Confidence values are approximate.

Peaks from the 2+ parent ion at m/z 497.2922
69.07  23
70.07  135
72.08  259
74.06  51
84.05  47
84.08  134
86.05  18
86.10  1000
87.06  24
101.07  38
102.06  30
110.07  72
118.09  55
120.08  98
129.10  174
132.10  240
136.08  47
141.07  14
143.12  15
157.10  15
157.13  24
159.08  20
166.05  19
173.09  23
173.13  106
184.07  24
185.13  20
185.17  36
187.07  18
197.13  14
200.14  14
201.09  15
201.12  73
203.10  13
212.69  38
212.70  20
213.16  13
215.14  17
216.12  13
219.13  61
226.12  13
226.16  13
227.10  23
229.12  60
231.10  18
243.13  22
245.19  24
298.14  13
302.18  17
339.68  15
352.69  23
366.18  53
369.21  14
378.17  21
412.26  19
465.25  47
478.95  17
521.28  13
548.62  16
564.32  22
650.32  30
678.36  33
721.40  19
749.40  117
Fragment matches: 132.10 y1, 245.19 y2, 229.12 b2, 366.18 b3, 465.25 b4, 564.32 b5, 678.36 b6, 339.68 b6²⁺, 749.40 b7, 412.26 y4-H2O, 201.12 a2, 721.40 a7, 157.13 internal-AI-CO, 185.13 internal-AI, 72.08 Imm-V, 84.05 Imm-E-H2O, 86.10 Imm-L/I, 87.06 Imm-N, 102.06 Imm-E, 110.07 Imm-H
Proposed sequence: VEHVVNAIL (prob. 0.99)
Modifications: none
Chemical formula: C45H76N12O13
Mass error: +4.4 ppm
Matched intensity: 59%
Protein match: L-xylulose reductase (DCXR, Q7Z4W1)
Protein positions: 212-220
Order taken from the database: V1-E2

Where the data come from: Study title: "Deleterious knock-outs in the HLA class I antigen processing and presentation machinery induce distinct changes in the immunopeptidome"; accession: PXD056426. The origin of the sample is Homo sapiens. Recorded for this sample: strain: HAP1; material: cultured cells; extract: HLA class I immunopeptides (W6/32 immunoprecipitation). These peptides were analyzed without prior protease digestion. Instrument: Q Exactive HF; fragmentation: HCD.